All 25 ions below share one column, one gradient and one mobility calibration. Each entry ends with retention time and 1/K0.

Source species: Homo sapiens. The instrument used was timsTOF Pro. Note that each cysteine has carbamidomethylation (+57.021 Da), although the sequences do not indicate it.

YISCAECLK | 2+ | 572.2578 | 32.4 min | 0.897
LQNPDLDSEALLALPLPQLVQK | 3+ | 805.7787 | 102.4 min | 1.056
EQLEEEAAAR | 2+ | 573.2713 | 25.8 min | 0.882
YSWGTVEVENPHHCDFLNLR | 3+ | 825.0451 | 65.7 min | 1.000
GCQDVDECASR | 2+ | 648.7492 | 17.4 min | 0.906
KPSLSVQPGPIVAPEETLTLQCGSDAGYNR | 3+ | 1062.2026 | 70.4 min | 1.089
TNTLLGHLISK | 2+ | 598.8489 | 50.0 min | 0.947
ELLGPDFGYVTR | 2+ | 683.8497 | 68.5 min | 0.976
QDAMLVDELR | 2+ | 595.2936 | 56.2 min | 0.921
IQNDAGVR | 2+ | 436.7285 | 12.3 min | 0.794
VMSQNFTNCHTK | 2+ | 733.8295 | 21.9 min | 0.976
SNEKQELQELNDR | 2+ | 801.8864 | 29.0 min | 1.027
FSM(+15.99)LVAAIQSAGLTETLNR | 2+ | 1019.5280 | 83.5 min | 1.201
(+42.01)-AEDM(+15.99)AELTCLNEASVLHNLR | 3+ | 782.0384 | 77.6 min | 1.019
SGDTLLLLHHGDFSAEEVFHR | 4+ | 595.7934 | 66.1 min | 0.886
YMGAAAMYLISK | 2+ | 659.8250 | 66.0 min | 0.962
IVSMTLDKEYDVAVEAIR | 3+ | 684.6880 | 74.6 min | 0.954
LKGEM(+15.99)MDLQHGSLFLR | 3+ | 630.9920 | 53.3 min | 0.904
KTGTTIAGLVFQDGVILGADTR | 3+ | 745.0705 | 83.0 min | 0.925
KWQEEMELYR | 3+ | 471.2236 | 44.7 min | 0.758
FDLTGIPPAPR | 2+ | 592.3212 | 62.8 min | 0.896
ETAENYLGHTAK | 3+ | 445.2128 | 26.0 min | 0.766
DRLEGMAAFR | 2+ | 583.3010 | 42.4 min | 0.912
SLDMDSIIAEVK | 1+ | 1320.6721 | 78.3 min | 1.298
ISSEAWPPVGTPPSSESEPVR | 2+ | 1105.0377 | 59.2 min | 1.217